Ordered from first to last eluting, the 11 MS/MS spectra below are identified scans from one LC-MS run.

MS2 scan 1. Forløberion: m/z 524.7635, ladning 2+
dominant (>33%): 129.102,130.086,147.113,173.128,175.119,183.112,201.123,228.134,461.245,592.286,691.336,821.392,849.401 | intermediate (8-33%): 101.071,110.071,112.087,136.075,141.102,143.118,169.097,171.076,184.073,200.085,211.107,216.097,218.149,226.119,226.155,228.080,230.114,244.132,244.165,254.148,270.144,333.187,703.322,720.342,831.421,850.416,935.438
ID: LNTQMQSAR
Match confidence: 99%
Assignments: 101.071 is immonium Q; 112.087 is immonium R-17; 175.119 is y1; 211.107 is b2-17; 228.134 is b2; 333.187 is y3; 461.245 is y4; 592.286 is y5; 703.322 is y6-17; 720.342 is y6; 821.392 is y7; 935.438 is y8

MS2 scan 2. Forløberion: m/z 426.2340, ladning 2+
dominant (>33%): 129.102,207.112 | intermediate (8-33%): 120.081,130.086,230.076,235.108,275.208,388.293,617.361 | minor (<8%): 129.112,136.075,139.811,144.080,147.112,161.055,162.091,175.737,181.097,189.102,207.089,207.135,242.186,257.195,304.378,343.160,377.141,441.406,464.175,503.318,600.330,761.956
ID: SFNDLKK
Match confidence: 90%
Assignments: 120.081 is immonium F; 129.102 is y1-18; 130.086 is y1-17; 147.112 is y1; 207.112 is a2; 230.076 is int ND; 235.108 is b2; 242.186 is int LK; 257.195 is y2-18; 275.208 is y2; 343.160 is int NDL; 388.293 is y3; 464.175 is b4; 503.318 is y4; 600.330 is y5-17; 617.361 is y5

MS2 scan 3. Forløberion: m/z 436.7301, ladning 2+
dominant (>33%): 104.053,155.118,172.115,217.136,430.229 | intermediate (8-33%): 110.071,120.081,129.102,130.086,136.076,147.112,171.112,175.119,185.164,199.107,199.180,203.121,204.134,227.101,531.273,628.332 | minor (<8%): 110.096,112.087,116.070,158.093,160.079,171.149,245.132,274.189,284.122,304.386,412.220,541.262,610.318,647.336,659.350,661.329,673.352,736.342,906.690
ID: MLPTPEGK
Match confidence: 90%
Assignments: 104.053 is immonium M; 129.102 is y1-18; 130.086 is y1-17; 147.112 is y1; 171.112 is int PT-28; 199.107 is int PT; 204.134 is y2; 217.136 is a2; 227.101 is int PE; 245.132 is b2; 284.122 is int PEG; 412.220 is y4-18; 430.229 is y4; 531.273 is y5; 610.318 is y6-18; 628.332 is y6

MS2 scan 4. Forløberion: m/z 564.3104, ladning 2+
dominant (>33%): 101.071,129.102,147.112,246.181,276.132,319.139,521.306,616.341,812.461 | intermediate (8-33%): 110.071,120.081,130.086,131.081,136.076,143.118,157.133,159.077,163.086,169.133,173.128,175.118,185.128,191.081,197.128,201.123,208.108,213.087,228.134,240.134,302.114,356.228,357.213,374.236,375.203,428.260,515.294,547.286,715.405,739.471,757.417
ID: LSDPVTSPVGR
Match confidence: 90%
Assignments: 173.128 is a2; 175.118 is y1; 201.123 is b2; 428.260 is y4; 515.294 is y5; 616.341 is y6; 715.405 is y7; 812.461 is y8

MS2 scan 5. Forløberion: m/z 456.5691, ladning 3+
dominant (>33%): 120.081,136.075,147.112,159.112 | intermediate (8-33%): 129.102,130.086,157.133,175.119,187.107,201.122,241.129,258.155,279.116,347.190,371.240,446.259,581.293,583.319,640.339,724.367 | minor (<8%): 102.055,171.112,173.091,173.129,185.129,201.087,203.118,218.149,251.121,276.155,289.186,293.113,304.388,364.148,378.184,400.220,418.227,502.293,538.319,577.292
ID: TRLPDGFYEAAK
Match confidence: 99%
Assignments: 102.055 is immonium E; 120.081 is immonium F; 129.102 is y1-18; 130.086 is y1-17; 136.075 is immonium Y; 147.112 is y1; 173.091 is int EA-28; 201.087 is int EA; 201.122 is y2-17; 218.149 is y2; 241.129 is b2-17; 258.155 is b2; 289.186 is y3; 293.113 is int YE; 364.148 is int YEA; 371.240 is b3; 400.220 is y4-18; 418.227 is y4; 581.293 is y5; 583.319 is b5; 640.339 is b6

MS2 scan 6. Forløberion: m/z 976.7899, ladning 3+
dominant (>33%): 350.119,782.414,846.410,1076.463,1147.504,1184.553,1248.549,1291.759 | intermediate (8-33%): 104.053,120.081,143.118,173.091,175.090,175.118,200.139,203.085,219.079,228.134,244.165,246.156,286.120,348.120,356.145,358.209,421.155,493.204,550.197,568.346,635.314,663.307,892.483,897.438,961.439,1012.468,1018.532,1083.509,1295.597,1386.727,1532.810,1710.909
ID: MAMTETGQGKLFSANITADDPNEM[+15.9949]IAR
Match confidence: 90%
Assignments: 104.053 is immonium M; 120.081 is immonium F; 175.090 is a2; 175.118 is y1; 203.085 is b2; 246.156 is y2; 635.314 is y5; 782.414 is y7-64; 846.410 is y7; 897.438 is y8-64; 961.439 is y8; 1012.468 is y9-64; 1076.463 is y9; 1083.509 is y10-64; 1147.504 is y10; 1184.553 is y11-64; 1248.549 is y11; 1295.597 is b12

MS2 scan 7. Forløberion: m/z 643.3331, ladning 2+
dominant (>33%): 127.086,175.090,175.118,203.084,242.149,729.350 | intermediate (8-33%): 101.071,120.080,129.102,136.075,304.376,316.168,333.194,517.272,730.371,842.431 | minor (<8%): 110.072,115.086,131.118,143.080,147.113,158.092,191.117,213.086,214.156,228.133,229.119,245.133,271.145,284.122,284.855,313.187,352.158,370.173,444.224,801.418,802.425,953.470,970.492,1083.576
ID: AMLQIPDNLDR
Match confidence: 95%
Assignments: 101.071 is immonium Q; 158.092 is y1-17; 175.090 is a2; 175.118 is y1; 203.084 is b2; 213.086 is int PD; 214.156 is int LQ-28; 228.133 is int NL; 229.119 is int LD; 242.149 is int LQ; 245.133 is int ML; 316.168 is b3; 444.224 is b4; 517.272 is y4; 729.350 is y6; 842.431 is y7; 953.470 is y8-17; 970.492 is y8; 1083.576 is y9

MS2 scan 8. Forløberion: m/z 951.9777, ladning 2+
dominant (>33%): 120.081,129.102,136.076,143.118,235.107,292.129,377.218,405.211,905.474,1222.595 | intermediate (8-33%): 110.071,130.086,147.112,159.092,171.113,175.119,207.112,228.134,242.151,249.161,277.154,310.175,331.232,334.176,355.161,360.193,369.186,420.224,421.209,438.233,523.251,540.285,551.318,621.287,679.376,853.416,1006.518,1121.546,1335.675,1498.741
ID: YAGIYLTDTPEQIQYK
Match confidence: 99%
Assignments: 129.102 is y1-18; 130.086 is y1-17; 136.076 is immonium Y; 143.118 is int GI-28; 147.112 is y1; 171.113 is int GI; 207.112 is a2; 235.107 is b2; 242.151 is int QI; 249.161 is int IY-28; 277.154 is int IY; 292.129 is b3; 310.175 is y2; 334.176 is int GIY; 355.161 is int PEQ; 377.218 is a4; 405.211 is b4; 420.224 is y3-18; 421.209 is y3-17; 438.233 is y3; 551.318 is y4; 679.376 is y5; 905.474 is y7; 1006.518 is y8; 1121.546 is y9; 1222.595 is y10; 1335.675 is y11; 1498.741 is y12

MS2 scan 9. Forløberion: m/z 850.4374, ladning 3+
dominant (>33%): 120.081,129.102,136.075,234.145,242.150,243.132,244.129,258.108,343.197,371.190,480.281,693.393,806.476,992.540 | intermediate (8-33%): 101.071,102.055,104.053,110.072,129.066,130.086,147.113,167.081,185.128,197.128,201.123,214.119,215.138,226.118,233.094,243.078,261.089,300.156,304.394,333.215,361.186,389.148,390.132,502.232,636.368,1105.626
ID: GAIEM[+15.9949]EVNKVNQDLGEIGGVFVSK
Match confidence: 99%
Assignments: 101.071 is a2; 102.055 is immonium E; 104.053 is immonium M; 120.081 is immonium F; 129.066 is b2; 129.102 is y1-18; 130.086 is y1-17; 147.113 is y1; 185.128 is int AI; 214.119 is int VN; 215.138 is int IE-28; 234.145 is y2; 242.150 is b3; 243.132 is int IE; 300.156 is int LGE; 333.215 is y3; 343.197 is a4; 361.186 is int GGVF; 371.190 is b4; 480.281 is y4; 636.368 is y6; 693.393 is y7; 806.476 is y8; 992.540 is y10; 1105.626 is y11

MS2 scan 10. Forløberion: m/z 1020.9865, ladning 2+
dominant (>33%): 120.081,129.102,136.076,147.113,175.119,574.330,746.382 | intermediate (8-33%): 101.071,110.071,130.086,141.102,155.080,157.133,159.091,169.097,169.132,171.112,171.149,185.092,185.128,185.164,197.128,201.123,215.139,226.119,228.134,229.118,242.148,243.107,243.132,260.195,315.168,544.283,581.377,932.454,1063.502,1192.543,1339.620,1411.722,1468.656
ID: AITSTVEFEMWGDGIQTR
Match confidence: 99%
Assignments: 101.071 is immonium Q; 120.081 is immonium F; 157.133 is a2; 159.091 is immonium W; 175.119 is y1; 185.128 is b2; 574.330 is y5; 746.382 is y7; 932.454 is y8; 1063.502 is y9; 1192.543 is y10; 1339.620 is y11; 1468.656 is y12

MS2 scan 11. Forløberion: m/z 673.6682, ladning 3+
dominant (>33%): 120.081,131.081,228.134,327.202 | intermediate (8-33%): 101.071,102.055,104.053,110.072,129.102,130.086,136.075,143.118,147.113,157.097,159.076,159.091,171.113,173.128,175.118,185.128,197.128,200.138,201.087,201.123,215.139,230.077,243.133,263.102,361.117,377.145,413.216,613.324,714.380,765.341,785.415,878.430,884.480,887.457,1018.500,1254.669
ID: SAFDNMVLEQVATSLHEK
Match confidence: 90%
Assignments: 101.071 is immonium Q; 102.055 is immonium E; 104.053 is immonium M; 110.072 is immonium H; 120.081 is immonium F; 129.102 is y1-18; 130.086 is y1-17; 131.081 is a2; 143.118 is int VA-28; 147.113 is y1; 159.076 is b2; 171.113 is int VA; 173.128 is int SL-28; 200.138 is int QV-28; 201.123 is int SL; 215.139 is int LE-28; 228.134 is int QV; 230.077 is int DN; 243.133 is int LE; 263.102 is int FD; 361.117 is int DNM; 377.145 is int FDN; 413.216 is y3; 613.324 is y5; 714.380 is y6; 785.415 is y7; 884.480 is y8; 1254.669 is y11

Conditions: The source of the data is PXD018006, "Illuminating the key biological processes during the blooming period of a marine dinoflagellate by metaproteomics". Sample source (organism): Prorocentrum donghaiense. Sample conditions: material: cells (field phytoplankton); setting: coastal sea, dinoflagellate bloom area; extract: tryptic peptides, high-pH reversed-phase fraction. Cleaved with trypsin. For these measurements the instrument was Q Exactive HF and fragmentation was done by HCD.